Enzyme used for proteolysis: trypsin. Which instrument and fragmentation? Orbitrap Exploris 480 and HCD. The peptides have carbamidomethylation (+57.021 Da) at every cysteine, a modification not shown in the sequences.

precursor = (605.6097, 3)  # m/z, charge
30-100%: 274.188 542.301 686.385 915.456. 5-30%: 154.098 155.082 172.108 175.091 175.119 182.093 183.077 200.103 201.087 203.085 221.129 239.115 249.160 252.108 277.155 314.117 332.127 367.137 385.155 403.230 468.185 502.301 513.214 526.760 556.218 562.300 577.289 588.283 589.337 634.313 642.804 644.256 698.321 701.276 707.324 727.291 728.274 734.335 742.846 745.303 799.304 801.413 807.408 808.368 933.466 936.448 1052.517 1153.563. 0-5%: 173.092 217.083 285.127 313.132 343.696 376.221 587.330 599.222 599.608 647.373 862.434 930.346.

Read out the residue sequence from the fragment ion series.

Given a precursor m/z of 605.6097 and a charge of 3+, the neutral mass equals 1813.807 Da.

We read the y series from the C-terminus, starting from water plus a proton (19.018):
y1 175.119: +156.101 = R
y2 274.188: +99.069 = V
y3 403.230: +129.042 = E
y4 502.301: +99.071 = V
y5 589.337: +87.036 = S
y6 686.385: +97.048 = P
y7 801.413: +115.028 = D
y8 915.456: +114.043 = N
y9 1052.517: +137.061 = H
y10 1153.563: +101.046 = T
Gap from the last y ion to MH+: 661.25 = an unresolved gap

These steps get as far as {661.25}THNDPSVEVR, leaving the gaps open.

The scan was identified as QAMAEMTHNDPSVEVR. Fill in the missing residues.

Gap 661.25 -> QAMAEM (661.256)
Total: 1813.809 Da calculated, 1813.807 Da from the precursor.

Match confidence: 0.99
Explained peaks: [(172.108, "a2"), (173.092, "internal-AE-CO"), (175.091, "internal-AM-CO"), (175.119, "y1"), (182.093, "b2-H2O"), (183.077, "b2-NH3"), (200.103, "b2"), (201.087, "internal-AE"), (203.085, "internal-AM"), (239.115, "internal-TH"), (252.108, "internal-HN"), (274.188, "y2"), (313.132, "b3-H2O"), (314.117, "b3-NH3"), (332.127, "internal-MAE"), (343.696, "y6 2+"), (367.137, "internal-HND"), (385.155, "b4-NH3"), (403.230, "y3"), (468.185, "internal-THND"), (502.301, "y4"), (513.214, "b5-H2O"), (526.760, "y9 2+"), (556.218, "b10-H2O 2+"), (577.289, "y10 2+"), (589.337, "y5"), (599.608, "p-H2O 3+"), (642.804, "y11 2+"), (644.256, "b6-H2O"), (686.385, "y6"), (698.321, "y12-H2O 2+"), (707.324, "y12 2+"), (734.335, "y13-NH3 2+"), (742.846, "y13 2+"), (745.303, "b7-H2O"), (801.413, "y7"), (808.368, "y14 2+"), (915.456, "y8"), (1052.517, "y9"), (1153.563, "y10")]